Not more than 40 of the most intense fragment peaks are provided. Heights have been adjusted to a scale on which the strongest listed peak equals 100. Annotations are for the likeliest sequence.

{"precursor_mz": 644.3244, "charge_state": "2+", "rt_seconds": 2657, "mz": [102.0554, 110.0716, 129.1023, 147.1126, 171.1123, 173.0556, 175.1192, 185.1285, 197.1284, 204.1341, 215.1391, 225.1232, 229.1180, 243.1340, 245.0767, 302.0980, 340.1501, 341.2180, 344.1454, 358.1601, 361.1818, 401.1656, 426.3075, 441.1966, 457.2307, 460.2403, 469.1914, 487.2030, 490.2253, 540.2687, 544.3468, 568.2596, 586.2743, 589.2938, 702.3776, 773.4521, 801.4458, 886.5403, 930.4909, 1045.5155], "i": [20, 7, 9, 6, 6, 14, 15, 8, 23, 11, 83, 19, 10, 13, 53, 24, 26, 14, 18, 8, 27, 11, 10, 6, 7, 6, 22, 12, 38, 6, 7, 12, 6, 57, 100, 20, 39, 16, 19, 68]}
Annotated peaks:
ion	m/z
a1	102.0554
y1	175.1192
a2	215.1391
b2-H2O	225.1232
int. ID	229.1180
b2	243.1340
int. DE	245.0767
b3-H2O	340.1501
int. DEV	344.1454
b3	358.1601
y3	361.1818
y8-NH3 2+	457.2307
b4-H2O	469.1914
b4	487.2030
y4	490.2253
b5-H2O	568.2596
b5	586.2743
y5	589.2938
y6	702.3776
y7	801.4458
y8	930.4909
y9	1045.5155
Likeliest peptide: EIDEVLVEGER
Posterior probability: 99%
Modifications: none
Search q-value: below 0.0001
Precursor neutral mass: 1286.634 Da

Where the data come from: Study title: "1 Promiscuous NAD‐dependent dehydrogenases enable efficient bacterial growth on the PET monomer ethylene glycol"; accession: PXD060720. Sample from Paracoccus denitrificans SD1. Conditions of this sample: material: cells. The peptides come from proteins digested with trypsin. Setup: Orbitrap Exploris 480, HCD.